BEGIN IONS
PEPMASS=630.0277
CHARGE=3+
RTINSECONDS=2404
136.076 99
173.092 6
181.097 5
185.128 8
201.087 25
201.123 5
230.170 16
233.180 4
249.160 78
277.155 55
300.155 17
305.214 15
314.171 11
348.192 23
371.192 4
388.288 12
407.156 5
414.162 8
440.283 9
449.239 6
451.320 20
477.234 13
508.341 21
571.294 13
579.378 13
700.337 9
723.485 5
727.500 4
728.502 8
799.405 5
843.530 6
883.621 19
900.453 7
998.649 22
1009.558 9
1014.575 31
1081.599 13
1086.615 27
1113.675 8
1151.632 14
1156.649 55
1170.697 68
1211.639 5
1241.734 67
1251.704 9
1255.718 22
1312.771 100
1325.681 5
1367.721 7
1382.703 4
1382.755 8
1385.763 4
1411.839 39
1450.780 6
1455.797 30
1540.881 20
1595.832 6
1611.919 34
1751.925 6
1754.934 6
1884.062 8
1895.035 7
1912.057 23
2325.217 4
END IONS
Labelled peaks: 451.320 [y1], 883.621 [y2], 998.649 [y3], 1113.675 [y4], 1170.697 [y5], 1241.734 [y6], 1312.771 [y7], 1411.839 [y8], 1540.881 [y9], 1611.919 [y10], 277.155 [b2], 348.192 [b3], 477.234 [b4], 249.160 [a2], 449.239 [a4], 173.092 [internal AE-CO], 185.128 [internal LA], 201.087 [internal AE], 300.155 [internal AEV], 314.171 [internal LAE], 371.192 [internal AEVA], 136.076 [imm Y], 305.214 [intact tag]
Candidate: YLAEVAAGDDK[TMTpro]K[TMTpro]
Estimated probability: 0.99
Competing matches: none
Mods: a TMTpro tag on K11 and a TMTpro tag on K12; Chemical formula: C72[13C]14H140N16[15N]4O26; Theoretical neutral mass: 1887.0599 Da; Precursor error: +0.7 ppm; From protein: 14-3-3 protein zeta/delta (Ywhaz, P63102); Protein positions: 128-139; Species: Rattus norvegicus; Precursor neutral mass: 1887.061 Da; Stretches of unproven order: Y1-L2

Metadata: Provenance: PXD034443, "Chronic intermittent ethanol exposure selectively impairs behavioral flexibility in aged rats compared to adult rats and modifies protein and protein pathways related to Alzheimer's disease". The material is from Rattus norvegicus. The sample: material: hippocampus; time: young adult (8 weeks old at start); tmt mix: ethanol gavage and water gavage rats; fraction: 21. enzyme=trypsin. Instrument for these spectra: Q Exactive HF.